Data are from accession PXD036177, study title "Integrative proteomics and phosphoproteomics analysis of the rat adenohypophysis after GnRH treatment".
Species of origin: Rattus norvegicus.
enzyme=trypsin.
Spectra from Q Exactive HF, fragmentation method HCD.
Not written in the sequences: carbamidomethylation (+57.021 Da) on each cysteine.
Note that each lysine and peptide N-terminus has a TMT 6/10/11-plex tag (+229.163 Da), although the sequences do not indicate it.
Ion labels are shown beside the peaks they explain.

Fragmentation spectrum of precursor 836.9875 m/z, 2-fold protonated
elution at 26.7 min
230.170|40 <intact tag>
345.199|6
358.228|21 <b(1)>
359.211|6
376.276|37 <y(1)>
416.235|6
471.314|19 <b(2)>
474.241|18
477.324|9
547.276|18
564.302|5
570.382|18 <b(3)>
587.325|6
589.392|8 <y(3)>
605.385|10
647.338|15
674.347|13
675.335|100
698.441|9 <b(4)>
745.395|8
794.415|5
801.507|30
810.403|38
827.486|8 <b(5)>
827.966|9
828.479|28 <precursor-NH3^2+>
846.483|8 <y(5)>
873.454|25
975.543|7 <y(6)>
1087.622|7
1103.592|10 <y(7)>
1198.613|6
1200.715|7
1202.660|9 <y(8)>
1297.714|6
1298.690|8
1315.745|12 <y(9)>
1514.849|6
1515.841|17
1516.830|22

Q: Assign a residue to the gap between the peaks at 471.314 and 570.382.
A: For a gap of 99.068, the match is valine (V), with residue mass 99.068.

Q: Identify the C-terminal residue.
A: It is lysine (K).

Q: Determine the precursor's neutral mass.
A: The expression (m/z − 1.00728) × 2 evaluates to 1671.960 Da.

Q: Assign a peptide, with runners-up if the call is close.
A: QLVQEQENVK
How sure: confident, 99%
Other possibilities: nothing close